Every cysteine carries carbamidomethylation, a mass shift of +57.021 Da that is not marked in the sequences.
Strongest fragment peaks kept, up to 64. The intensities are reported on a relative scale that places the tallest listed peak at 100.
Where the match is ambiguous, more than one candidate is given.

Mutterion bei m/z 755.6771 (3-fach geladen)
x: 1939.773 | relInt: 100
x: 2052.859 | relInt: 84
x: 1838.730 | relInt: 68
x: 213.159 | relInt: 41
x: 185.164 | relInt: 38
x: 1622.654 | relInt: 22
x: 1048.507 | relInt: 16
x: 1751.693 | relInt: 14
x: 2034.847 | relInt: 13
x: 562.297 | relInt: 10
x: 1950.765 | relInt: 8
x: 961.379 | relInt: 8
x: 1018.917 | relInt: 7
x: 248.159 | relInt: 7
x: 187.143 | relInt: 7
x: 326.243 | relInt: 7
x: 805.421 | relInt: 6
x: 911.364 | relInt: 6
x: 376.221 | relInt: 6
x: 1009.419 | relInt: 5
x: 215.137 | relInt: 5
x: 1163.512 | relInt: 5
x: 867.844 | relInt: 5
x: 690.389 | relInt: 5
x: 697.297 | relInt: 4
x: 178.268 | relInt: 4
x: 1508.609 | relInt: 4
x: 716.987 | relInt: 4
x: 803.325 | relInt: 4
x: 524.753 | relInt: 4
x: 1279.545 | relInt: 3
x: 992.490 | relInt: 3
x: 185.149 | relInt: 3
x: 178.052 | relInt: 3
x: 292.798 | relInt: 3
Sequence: VLLTSENDDDDGADDKWQTK, confident, 99%
Mods: none | Calculated monoisotopic mass: 2264.0081 Da | Precursor error: +0.6 ppm | Explained intensity: 91% | Cleavages seen: 13 of 19 | Taxon: Mus musculus | Neutral mass: 2264.009 Da | Order not shown by the fragments: V1-L2, G12-D14, T19-K20
Explained peaks: 185.164 is a2, 187.143 is int LT-CO, 213.159 is b2, 215.137 is int LT, 248.159 is y2, 326.243 is b3, 376.221 is y3, 524.753 is y9 2+, 562.297 is y4, 690.389 is y5, 697.297 is y12 2+, 803.325 is y14-NH3 2+, 805.421 is y6, 867.844 is y15-NH3 2+, 911.364 is y16-NH3 2+, 961.379 is y17-H2O 2+, 1048.507 is y9, 1508.609 is y13, 1622.654 is y14, 1751.693 is y15, 1838.730 is y16, 1939.773 is y17, 2034.847 is y18-H2O, 2052.859 is y18

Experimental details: Sample from Mus musculus. Sample details: strain: GC-1 spermatogonial cell line; material: cell lysate; genotype: Flag-SENP8 overexpression; extract: anti-Flag immunoprecipitation, in-gel digest. Enzyme: trypsin. Data acquired on Orbitrap Fusion Lumos. Processing: isotope clusters collapsed and converted to charge 1; other peaks left as measured.